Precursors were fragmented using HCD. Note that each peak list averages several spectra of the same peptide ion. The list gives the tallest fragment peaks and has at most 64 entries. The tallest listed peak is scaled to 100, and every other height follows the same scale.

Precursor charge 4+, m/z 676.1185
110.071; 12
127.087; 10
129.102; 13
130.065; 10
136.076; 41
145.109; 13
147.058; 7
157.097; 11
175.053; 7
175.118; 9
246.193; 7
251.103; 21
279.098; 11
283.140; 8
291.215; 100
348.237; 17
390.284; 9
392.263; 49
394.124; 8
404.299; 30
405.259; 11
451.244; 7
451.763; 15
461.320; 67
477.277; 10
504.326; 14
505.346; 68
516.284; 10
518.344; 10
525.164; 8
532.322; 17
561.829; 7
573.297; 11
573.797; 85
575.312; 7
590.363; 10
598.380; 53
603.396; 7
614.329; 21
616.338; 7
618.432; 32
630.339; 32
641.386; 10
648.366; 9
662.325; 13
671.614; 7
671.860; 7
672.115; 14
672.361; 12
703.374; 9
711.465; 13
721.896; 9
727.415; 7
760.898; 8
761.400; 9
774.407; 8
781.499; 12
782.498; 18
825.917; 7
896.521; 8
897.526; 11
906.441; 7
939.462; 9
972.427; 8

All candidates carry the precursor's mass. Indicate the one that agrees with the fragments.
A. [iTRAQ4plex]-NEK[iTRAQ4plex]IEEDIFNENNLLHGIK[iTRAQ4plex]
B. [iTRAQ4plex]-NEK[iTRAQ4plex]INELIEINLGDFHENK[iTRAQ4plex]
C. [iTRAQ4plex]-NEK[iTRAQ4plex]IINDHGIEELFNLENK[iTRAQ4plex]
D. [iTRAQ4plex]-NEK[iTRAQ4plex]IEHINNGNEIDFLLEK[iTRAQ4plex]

A, peptide [iTRAQ4plex]-NEK[iTRAQ4plex]IEEDIFNENNLLHGIK[iTRAQ4plex].

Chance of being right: 99%
Peaks accounted for: {"110.071": "imm H", "145.109": "whole tag", "291.215": "y1", "404.299": "y2", "451.763": "b5++", "461.320": "y3", "516.284": "b6++", "573.797": "b7++", "598.380": "y4", "630.339": "b8++", "648.366": "y10++", "671.614": "prec-H2O++++", "671.860": "prec-NH3++++", "672.115": "prec-NH3++++ isotope", "672.361": "prec-NH3++++ 2nd isotope", "711.465": "y5", "721.896": "y11++", "760.898": "b10++", "761.400": "b10++ isotope", "939.462": "b13++"}